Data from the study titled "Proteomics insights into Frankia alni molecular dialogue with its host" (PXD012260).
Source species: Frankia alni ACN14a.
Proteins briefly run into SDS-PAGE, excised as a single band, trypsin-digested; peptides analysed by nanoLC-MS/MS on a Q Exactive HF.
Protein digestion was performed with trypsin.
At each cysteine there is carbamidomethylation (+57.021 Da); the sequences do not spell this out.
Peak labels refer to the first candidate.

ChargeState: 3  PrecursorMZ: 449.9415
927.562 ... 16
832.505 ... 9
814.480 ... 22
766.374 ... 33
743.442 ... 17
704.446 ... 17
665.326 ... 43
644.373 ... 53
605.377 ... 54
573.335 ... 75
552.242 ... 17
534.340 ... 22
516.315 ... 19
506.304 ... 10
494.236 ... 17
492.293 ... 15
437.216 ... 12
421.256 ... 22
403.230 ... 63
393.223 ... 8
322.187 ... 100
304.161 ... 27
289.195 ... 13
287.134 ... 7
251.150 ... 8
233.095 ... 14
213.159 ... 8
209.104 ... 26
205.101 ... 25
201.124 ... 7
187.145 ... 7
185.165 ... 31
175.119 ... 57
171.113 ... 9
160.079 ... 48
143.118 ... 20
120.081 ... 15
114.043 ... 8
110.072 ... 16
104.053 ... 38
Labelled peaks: 175.119 = y1 +R | 304.161 = y2 +E | 403.230 = y3 +V | 516.315 = y4 +L | 573.335 = y5 +G | 644.373 = y6 +A | 743.442 = y7 +V | 814.480 = y8 +A | 927.562 = y9 +L | 213.159 = b2 +VI | 421.256 = b4 +AH | 534.340 = b5 +L | 605.377 = b6 +A | 704.446 = b7 +V | 832.505 = b9 +AG | 287.134 = y2-NH3 | 185.165 = a2 | 143.118 = AV-CO internal | 171.113 = AV internal | 209.104 = AH internal | 251.150 = HL internal | 322.187 = IAH internal | 393.223 = AHLA internal | 110.072 = imm(H)
Peptide call: VIAHLAVAGLVER
Match confidence: 0.99
Modifications: none
Calculated mass: 1346.8034 Da
Error: -0.6 ppm
Bond coverage: 10 of 12
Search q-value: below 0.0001
Organism: Frankia alni
Observed mass: 1346.803 Da
Stretches of unproven order: V1-I2, A3-H4